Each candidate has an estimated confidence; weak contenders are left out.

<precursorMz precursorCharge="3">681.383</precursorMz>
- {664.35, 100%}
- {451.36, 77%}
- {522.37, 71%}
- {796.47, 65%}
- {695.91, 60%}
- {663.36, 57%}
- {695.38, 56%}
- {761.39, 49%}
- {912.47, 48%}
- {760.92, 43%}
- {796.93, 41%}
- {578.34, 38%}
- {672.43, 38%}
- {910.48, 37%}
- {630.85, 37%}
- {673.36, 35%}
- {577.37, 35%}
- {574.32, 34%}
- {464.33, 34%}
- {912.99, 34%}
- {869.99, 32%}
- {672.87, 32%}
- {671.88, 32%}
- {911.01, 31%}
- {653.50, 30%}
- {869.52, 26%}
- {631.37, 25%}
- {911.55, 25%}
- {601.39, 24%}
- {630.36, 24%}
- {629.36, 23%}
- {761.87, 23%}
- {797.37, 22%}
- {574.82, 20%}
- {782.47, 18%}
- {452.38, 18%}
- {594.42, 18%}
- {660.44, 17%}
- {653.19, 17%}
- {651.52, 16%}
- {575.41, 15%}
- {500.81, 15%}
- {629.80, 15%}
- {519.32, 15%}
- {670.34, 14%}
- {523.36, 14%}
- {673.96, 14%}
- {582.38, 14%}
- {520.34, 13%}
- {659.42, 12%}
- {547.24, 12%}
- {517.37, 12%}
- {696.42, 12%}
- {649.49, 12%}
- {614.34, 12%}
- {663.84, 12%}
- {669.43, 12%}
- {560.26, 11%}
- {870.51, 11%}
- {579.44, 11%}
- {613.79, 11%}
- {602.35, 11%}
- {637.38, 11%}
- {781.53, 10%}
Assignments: [(451.36, "y1"), (522.37, "y2"), (653.50, "y3"), (782.47, "y4"), (574.32, "b8++"), (630.85, "b9++"), (695.38, "b10++"), (761.39, "b11++"), (796.47, "b12++"), (452.38, "y1 13C"), (523.36, "y2 13C")]
Top candidate: (itraq8)-QQLGTSVELEMAK(itraq8)
Reliability: 0.90
Alternative assignments: (itraq8)-ILATLSENNMEAK(itraq8) [0.05]
PTMs: an iTRAQ 8-plex tag on the N-terminus and an iTRAQ 8-plex tag on K13
Calculated mass: 2041.1339 Da
Backbone bonds with an ion: 5 of 12
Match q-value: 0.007
Protein match: Tropomodulin 3 (Tmod3, F7F0R0)
Location: 295-307
Taxon: Rattus norvegicus
Precursor neutral mass: 2041.127 Da
Order not shown by the fragments: Q1-E8

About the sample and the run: Sampled organism(s): Rattus norvegicus. Recorded for this sample: strain: Sprague Dawley; material: primary neonatal cardiomyocytes; treatment: anti-Flag immunoprecipitation; medium: DMEM/F12 with 10% fetal bovine serum; mixed conditions: 3 Flag-MEF2A transfected and 3 non-transfected control IPs. Proteins were digested with trypsin. Instrument: Orbitrap Fusion; fragmentation: CID. Low-resolution MS/MS; allow 0.5 m/z on fragment masses.